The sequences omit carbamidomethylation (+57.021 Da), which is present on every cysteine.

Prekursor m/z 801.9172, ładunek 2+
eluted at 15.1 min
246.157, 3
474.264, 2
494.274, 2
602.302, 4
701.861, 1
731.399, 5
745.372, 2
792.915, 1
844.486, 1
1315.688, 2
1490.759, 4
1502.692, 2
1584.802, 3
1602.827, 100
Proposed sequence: LSSIDDQIKEIDAR - 90%
Elemental formula: C67H115N19O26
Protein match: von Willebrand factor type A (Amuc_1777, B2UMN9)
Residues: 468-481
Neutral mass: 1601.820 Da
Peak labels:
246.157 y2
474.264 y4
701.861 y12(2+)
731.399 y6
745.372 y13(2+)
792.915 p-H2O(2+)
844.486 y7
1315.688 y11
1602.827 p

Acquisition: Sample origin: Akkermansia muciniphila ATCC BAA-835. Experimental condition: strain: ATCC BAA-835; treatment: monoculture; medium: BHI base medium; material: cell pellet; time: 24 h. The enzyme used for digestion was trypsin. Data were collected on timsTOF Pro.